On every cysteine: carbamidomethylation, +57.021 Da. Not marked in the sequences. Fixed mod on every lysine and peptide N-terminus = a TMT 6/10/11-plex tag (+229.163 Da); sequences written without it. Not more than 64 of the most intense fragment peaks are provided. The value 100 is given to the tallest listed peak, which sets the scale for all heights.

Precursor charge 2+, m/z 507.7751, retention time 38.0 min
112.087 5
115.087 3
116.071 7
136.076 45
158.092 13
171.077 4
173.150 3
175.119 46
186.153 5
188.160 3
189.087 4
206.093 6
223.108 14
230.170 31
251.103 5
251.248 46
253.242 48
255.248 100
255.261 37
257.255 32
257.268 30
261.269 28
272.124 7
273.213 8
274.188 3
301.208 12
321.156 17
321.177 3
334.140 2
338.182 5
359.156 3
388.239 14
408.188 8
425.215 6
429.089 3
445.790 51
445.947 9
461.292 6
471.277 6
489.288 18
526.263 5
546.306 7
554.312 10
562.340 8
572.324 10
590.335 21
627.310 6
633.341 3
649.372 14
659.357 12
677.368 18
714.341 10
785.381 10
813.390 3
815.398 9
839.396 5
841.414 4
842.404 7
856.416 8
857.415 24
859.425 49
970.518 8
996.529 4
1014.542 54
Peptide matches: {"ASTTSYR": 0.99}
Modified residues: only the fixed ones
Error: +1.2 ppm
Intensity explained: 40%
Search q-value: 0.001
Organism: Cyprinodon variegatus
Peak assignments: 175.119 (y1), 338.182 (y2), 425.215 (y3), 526.263 (y4), 627.310 (y5), 714.341 (y6), 301.208 (b1), 388.239 (b2), 489.288 (b3), 590.335 (b4), 677.368 (b5), 158.092 (y1-NH3), 321.156 (y2-NH3), 408.188 (y3-NH3), 471.277 (b3-H2O), 572.324 (b4-H2O), 659.357 (b5-H2O), 273.213 (a1), 461.292 (a3), 562.340 (a4), 649.372 (a5), 1014.542 (precursor), 112.087 (immonium R-NH3), 136.076 (immonium Y), 230.170 (tag ion)

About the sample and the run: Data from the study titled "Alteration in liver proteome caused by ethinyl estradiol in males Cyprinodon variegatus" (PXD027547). Sample species: Cyprinodon variegatus. Conditions of this sample: run type: fraction series; material: liver; sex: male; TMT mix: 5 ethinyl estradiol 100 ng/L pools and 5 solvent control (DMSO) pools; time: 7 days exposure. Proteolytic enzyme: trypsin. What were the spectra measured on? LTQ Orbitrap Elite.